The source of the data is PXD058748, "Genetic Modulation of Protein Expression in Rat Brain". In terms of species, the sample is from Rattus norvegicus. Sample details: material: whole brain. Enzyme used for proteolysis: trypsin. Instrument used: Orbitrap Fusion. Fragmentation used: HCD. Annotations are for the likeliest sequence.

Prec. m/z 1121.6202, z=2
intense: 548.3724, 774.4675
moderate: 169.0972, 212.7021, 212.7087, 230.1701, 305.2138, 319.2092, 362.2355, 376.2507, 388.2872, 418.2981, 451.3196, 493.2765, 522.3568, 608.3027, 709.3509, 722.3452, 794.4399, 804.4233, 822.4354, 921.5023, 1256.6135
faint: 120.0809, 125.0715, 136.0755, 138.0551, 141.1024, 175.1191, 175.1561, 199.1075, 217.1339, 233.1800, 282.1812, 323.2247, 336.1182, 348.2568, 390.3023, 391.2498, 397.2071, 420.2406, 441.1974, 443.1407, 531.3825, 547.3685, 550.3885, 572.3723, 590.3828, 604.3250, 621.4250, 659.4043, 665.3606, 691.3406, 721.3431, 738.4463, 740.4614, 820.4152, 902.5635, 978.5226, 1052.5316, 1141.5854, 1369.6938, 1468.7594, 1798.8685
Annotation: Imm-Y = 136.08, whole tag = 305.21, int(GYD) = 336.12, b1 = 362.24, y1 = 451.32, b2 = 493.28, y2 = 548.37, b3 = 608.30, y3-H2O = 659.40, b4-H2O = 691.34, b4 = 709.35, y4 = 774.47, a5 = 794.44, b5-H2O = 804.42, b5 = 822.44, b6 = 921.50, b7 = 978.52, b8 = 1141.59, b9 = 1256.61, b10 = 1369.69, b11 = 1468.76
Likeliest peptide: [+304.2071]-GMDTLVGYDLVPEPK[+304.2071] [confident, 99%]
Modifications: a TMTpro tag on the N-terminus and a TMTpro tag on K15 | Formula: C89[13C]14H166N18[15N]4O30S | Monoisotopic mass: 2241.2212 Da | Mass error: +2.1 ppm | Explained intensity: 61% | Backbone bonds with an ion: 13 of 14 | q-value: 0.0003 | Source protein: Cytochrome c oxidase subunit 5A, mitochondrial (LOC100361008, A0A8I6A0L0) | Observed mass: 2241.226 Da | Order taken from the database: P12-E13